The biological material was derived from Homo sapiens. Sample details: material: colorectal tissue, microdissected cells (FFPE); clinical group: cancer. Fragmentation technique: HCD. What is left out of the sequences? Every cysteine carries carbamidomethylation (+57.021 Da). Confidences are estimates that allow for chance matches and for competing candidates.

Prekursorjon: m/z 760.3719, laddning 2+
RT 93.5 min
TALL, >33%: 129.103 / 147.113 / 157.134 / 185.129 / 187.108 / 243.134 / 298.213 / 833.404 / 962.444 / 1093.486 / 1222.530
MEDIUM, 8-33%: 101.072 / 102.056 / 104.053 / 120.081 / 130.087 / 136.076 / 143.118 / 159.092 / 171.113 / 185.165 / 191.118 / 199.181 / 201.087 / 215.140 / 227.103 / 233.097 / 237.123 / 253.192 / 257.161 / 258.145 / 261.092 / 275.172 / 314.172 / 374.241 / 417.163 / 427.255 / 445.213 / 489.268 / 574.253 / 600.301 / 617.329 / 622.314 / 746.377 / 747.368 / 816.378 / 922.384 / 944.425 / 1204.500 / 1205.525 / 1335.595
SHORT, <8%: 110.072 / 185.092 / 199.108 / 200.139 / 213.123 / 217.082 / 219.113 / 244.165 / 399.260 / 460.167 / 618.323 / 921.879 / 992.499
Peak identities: 101.072 -> imm(Q), 102.056 -> imm(E), 104.053 -> imm(M), 129.103 -> y(1)-H2O, 130.087 -> y(1)-NH3, 147.113 -> y(1), 157.134 -> a(2), 185.129 -> b(2), 215.140 -> int. IE-CO, 217.082 -> int. ES, 233.097 -> int. EM-CO, 243.134 -> int. IE, 257.161 -> y(2)-H2O, 258.145 -> y(2)-NH3, 261.092 -> int. EM, 275.172 -> y(2), 298.213 -> b(3), 374.241 -> y(3), 399.260 -> a(4), 427.255 -> b(4), 460.167 -> int. SEQD, 489.268 -> y(4), 600.301 -> y(5)-NH3, 617.329 -> y(5), 746.377 -> y(6), 816.378 -> y(7)-NH3, 833.404 -> y(7), 962.444 -> y(8), 1093.486 -> y(9), 1222.530 -> y(10)
Potential peptides:
- ALIEMESEQDVQK, very high
Modified residues: none
Error: +3.7 ppm
Share of listed intensity explained: 69%
From protein: G-rich sequence factor 1 (GRSF1, Q12849)
Protein's organism: Homo sapiens
Order taken from the database: A1-L2